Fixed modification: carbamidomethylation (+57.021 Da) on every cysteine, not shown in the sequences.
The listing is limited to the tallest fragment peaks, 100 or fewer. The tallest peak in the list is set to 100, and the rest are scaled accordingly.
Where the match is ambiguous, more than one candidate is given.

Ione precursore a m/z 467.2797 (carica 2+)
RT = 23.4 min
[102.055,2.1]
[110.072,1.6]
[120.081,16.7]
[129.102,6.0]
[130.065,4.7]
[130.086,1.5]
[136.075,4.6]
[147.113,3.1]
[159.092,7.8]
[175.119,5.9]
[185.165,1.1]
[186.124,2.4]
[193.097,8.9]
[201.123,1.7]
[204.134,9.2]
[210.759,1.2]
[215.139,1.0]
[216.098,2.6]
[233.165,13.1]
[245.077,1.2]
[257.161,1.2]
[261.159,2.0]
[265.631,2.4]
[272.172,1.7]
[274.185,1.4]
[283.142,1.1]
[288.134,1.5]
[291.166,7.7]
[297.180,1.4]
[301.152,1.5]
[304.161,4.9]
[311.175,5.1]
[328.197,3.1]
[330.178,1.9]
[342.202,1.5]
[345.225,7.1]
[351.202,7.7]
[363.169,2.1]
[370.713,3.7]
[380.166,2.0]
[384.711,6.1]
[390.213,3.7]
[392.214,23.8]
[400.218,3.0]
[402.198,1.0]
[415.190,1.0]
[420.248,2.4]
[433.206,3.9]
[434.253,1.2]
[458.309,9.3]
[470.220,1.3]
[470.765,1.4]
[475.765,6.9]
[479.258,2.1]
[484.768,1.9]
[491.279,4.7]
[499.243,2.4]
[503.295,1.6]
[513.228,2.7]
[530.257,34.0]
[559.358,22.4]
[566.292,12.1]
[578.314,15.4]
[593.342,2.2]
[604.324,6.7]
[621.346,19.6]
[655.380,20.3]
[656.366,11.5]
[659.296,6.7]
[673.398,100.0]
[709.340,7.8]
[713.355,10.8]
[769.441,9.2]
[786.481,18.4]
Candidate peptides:
* FLNTIAVR [99%]
Modified residues: none; Molecular formula: C43H72N12O11; Calculated monoisotopic mass: 932.5444 Da; Precursor mass error: +0.5 ppm; Matched intensity: 45%; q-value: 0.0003; From protein: Uncharacterized protein (PPAR00522_LOCUS9588, A0A7S0UW67); Position in protein: 575-582; Precursor neutral mass: 932.545 Da
Annotation: 120.081 imm. F, 175.119 y1, 215.139 int. TI, 216.098 int. NT, 233.165 a2, 257.161 y2-NH3, 261.159 b2, 274.185 y2, 328.197 y3-NH3, 345.225 y3, 400.218 int. NTIA, 458.309 y4, 559.358 y5, 655.380 y6-H2O, 656.366 y6-NH3, 673.398 y6, 786.481 y7
Another precursor seems to contribute: KLGANHFVTWESVTSGK, charge 4, m/z 466.00; its peaks: 147.113 y1, 204.134 y2, 291.166 y3, 392.214 y4, 491.279 y5, 578.314 y6, 621.346 b6

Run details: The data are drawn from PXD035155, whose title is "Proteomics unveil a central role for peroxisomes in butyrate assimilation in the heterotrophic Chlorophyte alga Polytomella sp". The analysed material came from Polytomella sp. SAG 198.80. Conditions of this sample: strain: SAG 198.80; material: cells; medium: HBP medium with butyrate (1 gC/L); time: exponential growth phase. Peptides were generated by digestion with trypsin. The instrument in this experiment was Q Exactive HF.